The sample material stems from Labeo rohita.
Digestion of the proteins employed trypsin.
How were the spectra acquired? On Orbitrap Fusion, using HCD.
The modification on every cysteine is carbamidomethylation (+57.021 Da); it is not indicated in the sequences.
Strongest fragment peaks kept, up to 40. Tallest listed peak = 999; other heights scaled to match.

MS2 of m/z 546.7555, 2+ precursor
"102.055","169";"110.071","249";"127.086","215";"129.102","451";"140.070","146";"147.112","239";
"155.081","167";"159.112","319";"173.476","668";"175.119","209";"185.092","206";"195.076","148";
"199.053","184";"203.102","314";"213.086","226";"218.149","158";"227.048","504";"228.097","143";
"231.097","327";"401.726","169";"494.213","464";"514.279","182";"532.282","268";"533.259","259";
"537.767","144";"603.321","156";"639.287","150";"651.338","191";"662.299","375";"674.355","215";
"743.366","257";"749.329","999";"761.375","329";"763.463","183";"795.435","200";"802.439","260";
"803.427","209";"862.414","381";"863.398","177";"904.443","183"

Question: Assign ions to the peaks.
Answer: 147.112 y1; 218.149 y2; 533.259 y5; 662.299 y6; 749.329 y7; 862.414 y8; 231.097 b2; 129.102 y1-H2O; 213.086 b2-H2O; 102.055 a1; 203.102 a2

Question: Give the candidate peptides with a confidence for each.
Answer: ETLSEDEAAK
Posterior probability: 0.99

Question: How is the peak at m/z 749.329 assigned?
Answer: m/z 749.329 is labelled y7, which refers to the last 7 residues (SEDEAAK), charge 1+.